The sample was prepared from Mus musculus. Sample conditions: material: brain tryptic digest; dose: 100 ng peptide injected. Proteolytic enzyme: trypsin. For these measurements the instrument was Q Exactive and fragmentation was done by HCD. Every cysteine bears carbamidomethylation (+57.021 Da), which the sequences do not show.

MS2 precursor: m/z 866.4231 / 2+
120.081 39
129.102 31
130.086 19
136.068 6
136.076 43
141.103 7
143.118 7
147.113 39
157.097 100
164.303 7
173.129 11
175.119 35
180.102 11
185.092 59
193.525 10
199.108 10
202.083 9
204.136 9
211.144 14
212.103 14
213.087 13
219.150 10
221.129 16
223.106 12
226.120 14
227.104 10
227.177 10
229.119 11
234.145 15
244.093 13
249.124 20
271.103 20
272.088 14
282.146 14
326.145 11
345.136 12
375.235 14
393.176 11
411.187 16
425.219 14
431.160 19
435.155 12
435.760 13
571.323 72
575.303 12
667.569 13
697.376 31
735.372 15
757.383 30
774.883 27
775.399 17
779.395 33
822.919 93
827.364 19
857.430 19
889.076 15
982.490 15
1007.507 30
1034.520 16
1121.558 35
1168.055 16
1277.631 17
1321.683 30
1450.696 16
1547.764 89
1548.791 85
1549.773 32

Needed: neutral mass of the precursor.
1730.832 Da = 2 × (m/z − 1.00728).

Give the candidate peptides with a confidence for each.
SPPESLNDLGAFESLR 0.90

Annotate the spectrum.
175.119 → y1
375.235 → y3
779.395 → y7
1007.507 → y9
1121.558 → y10
1321.683 → y12
1450.696 → y13
1547.764 → y14
822.919 → y15(2+)
185.092 → b2
282.146 → b3
411.187 → b4
393.176 → b4-H2O
157.097 → a2
857.430 → precursor-H2O(2+)
199.108 → int PE-CO
227.104 → int PE
229.119 → int DL
120.081 → imm(F)

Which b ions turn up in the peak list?
b2, b3 and b4.

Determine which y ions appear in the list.
y1, y3, y7, y9, y10, y12, y13, y14 and y15.

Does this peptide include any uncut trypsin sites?
There are none.

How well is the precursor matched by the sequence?
We calculate m/z 866.4310, so the error is -9.2 ppm.